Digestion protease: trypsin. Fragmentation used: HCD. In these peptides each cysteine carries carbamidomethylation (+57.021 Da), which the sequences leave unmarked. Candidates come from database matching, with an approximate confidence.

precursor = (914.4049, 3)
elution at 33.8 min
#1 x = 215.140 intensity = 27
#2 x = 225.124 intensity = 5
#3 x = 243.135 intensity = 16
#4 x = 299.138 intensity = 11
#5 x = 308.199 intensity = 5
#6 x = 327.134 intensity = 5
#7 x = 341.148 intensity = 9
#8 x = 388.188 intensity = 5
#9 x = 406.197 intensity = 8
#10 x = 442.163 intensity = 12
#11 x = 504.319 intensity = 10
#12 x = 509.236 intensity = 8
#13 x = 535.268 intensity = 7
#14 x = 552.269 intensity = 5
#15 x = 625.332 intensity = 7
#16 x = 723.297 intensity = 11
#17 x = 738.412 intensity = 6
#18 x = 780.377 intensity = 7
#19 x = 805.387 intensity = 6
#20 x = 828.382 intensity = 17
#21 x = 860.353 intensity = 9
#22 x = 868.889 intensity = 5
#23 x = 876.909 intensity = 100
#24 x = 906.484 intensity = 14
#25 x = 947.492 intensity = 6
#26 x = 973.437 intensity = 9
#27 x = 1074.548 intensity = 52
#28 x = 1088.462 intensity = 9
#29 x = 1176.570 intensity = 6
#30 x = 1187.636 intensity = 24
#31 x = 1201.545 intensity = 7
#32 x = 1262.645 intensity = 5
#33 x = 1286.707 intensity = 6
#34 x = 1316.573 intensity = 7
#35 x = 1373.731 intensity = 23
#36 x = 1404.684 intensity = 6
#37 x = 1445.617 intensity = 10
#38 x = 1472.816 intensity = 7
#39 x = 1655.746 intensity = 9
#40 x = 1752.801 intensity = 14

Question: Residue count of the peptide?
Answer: 22 amino acid residues.

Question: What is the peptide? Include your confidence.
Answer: EIYYDSSMPPIEDIDIHCEVCR
How sure: 0.99

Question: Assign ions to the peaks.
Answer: 876.909 is y14²⁺ | 215.140 is a2 | 828.382 is y13²⁺ | 243.135 is b2 | 1752.801 is y14 | 442.163 is internal YYD | 723.297 is y5 | 299.138 is internal YY-CO | 1445.617 is y11 | 973.437 is y7 | 1088.462 is y8 | 1655.746 is y13 | 860.353 is y6 | 406.197 is b3 | 1201.545 is y9 | 1316.573 is y10 | 327.134 is internal YY | 388.188 is b3-H2O | 552.269 is internal PPIED | 225.124 is b2-H2O | 308.199 is internal PPI

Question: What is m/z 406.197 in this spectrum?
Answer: The peak at m/z 406.197 comes from b3, that is, the first 3 residues (EIY), charge 1+.